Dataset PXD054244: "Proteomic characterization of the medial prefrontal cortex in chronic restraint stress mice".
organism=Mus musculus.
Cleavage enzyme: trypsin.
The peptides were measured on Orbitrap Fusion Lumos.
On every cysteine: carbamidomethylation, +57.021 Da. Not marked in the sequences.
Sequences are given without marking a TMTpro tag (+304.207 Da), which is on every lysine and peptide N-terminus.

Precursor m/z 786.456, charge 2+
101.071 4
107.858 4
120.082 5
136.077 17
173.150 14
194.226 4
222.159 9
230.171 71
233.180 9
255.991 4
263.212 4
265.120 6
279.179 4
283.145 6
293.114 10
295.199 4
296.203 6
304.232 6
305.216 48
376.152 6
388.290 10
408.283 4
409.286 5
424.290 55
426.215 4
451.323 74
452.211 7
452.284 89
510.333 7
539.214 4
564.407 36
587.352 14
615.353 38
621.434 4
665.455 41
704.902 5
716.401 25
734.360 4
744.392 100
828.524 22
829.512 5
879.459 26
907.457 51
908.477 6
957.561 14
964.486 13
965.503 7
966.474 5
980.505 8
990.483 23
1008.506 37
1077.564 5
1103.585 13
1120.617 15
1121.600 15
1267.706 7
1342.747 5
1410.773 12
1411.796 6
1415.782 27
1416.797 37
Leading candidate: FYEYTLK
Confidence: 99%
PTMs: only the fixed ones; Monoisotopic mass: 1570.8892 Da; Matched intensity: 67%; Backbone bonds with an ion: 6 of 6; From protein: Sodium/hydrogen exchanger 6 (Slc9a6, A1L3P4); Residues: 151-157; Organism: Mus musculus; Order taken from the database: none
Interpreted peaks: 451.32: y1 +K; 564.41: y2 +L; 665.46: y3 +T; 828.52: y4 +Y; 957.56: y5 +E; 1120.62: y6 +Y; 452.28: b1 +F; 615.35: b2 +Y; 744.39: b3 +E; 907.46: b4 +Y; 1008.51: b5 +T; 1121.60: b6 +L; 1103.59: b6-H2O; 424.29: a1; 587.35: a2; 716.40: a3; 879.46: a4; 980.51: a5; 265.12: int(YT); 293.11: int(YE); 120.08: immonium F; 136.08: immonium Y; 305.22: tag ion